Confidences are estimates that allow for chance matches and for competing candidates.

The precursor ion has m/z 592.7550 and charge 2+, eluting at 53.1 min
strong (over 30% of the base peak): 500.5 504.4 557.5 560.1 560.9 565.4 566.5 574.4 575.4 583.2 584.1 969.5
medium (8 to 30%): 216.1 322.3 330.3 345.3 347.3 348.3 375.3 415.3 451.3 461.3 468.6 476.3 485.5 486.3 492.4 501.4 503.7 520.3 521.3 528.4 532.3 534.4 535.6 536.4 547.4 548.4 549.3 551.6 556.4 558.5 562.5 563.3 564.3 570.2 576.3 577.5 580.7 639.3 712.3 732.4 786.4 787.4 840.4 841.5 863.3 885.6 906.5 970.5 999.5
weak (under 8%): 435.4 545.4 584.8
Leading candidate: SQEQM[+15.9949]NEFR
Est. probability: 0.99
Competing matches: none close
Formula: C47H73N15O19S; Theoretical neutral mass: 1183.4928 Da; Cleavages seen: 7 of 8; Protein: Alpha-actinin-1 (ACTN1, P12814); Organism: Homo sapiens; Residues whose order the peaks leave open: F8-R9
Explained peaks:
584.1 → precursor-H2O(2+)
969.5 → y7
565.4 → y4
840.4 → y6
322.3 → y2
712.3 → y5
970.5 → y7 iso1
216.1 → b2
485.5 → y7(2+)
549.3 → y8(2+)
451.3 → y3
345.3 → b3
841.5 → y6 iso1
863.3 → b7
547.4 → y4-H2O

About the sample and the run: Origin (species): Homo sapiens. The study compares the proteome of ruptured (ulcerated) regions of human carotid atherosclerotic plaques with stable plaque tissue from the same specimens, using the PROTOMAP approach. The digestion used trypsin. Fragmentation method: CID. Low-resolution MS/MS; allow 0.5 m/z on fragment masses.